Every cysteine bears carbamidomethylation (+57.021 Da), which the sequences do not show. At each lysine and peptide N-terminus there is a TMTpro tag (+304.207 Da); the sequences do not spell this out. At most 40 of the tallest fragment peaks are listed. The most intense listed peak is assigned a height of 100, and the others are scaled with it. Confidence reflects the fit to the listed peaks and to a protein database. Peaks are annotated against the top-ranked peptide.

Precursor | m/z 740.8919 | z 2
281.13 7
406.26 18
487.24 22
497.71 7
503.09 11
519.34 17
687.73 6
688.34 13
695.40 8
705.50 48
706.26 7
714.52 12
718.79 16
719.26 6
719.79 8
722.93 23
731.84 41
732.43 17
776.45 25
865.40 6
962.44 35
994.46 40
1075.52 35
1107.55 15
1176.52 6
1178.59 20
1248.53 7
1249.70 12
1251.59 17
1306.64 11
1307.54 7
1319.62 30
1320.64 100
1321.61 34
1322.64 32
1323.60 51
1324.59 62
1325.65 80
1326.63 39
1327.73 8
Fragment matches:
406.26 b1
487.24 y5
519.34 b2
688.34 b4-NH3
705.50 b4
731.84 precursor-H2O 2+
776.45 y7
865.40 b5
962.44 y9
994.46 b6
1075.52 y10
1107.55 b7
1178.59 b8
1249.70 b9
1306.64 b10
1307.54 b10 isotope
Peptide: TLGECELAAGR, 99%
Modified residues: only the fixed ones | Formula: C55[13C]7H106N16[15N]2O21S | Matched intensity: 38% | Backbone bonds with an ion: 9 of 10 | Species: Streptomyces formicae

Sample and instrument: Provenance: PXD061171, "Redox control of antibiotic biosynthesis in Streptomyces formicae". In terms of species, the sample is from Streptomyces formicae. Sample conditions: material: whole-cell biomass; medium: SFM agar; time: 5 days growth. Protease used: trypsin. Instrument = Orbitrap Eclipse; fragmentation = CID. Fragment m/z values are accurate only to about 0.5.